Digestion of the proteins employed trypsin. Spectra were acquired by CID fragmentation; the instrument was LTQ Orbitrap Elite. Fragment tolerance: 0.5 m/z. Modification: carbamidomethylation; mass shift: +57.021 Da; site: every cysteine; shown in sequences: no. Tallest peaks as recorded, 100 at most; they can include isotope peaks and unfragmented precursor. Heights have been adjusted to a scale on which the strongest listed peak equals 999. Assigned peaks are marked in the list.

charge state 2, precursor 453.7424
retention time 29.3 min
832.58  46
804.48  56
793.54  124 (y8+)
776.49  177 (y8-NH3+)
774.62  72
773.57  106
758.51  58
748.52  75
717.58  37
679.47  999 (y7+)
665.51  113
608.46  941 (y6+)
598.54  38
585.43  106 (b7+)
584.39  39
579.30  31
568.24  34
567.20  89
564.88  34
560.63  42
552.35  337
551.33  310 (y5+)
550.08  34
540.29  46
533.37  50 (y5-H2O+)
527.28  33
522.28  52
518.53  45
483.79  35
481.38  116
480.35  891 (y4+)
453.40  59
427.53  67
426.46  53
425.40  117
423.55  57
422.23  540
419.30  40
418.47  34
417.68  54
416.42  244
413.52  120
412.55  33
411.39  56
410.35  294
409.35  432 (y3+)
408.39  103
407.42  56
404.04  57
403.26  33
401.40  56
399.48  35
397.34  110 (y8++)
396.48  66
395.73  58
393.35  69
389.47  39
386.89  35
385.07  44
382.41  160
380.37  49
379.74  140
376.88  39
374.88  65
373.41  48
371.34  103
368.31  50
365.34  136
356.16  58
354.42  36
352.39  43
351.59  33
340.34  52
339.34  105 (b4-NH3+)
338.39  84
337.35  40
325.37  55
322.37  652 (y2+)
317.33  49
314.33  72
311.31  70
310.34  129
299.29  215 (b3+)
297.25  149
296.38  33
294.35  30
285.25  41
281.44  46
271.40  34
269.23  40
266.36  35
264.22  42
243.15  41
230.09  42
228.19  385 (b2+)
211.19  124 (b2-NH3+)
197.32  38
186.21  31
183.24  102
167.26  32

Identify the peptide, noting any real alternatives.
- LNAGAASFR, 0.99

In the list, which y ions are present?
y2, y3, y4, y5, y6, y7 and y8.

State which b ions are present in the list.
b2, b3 and b7.

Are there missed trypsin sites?
It has none.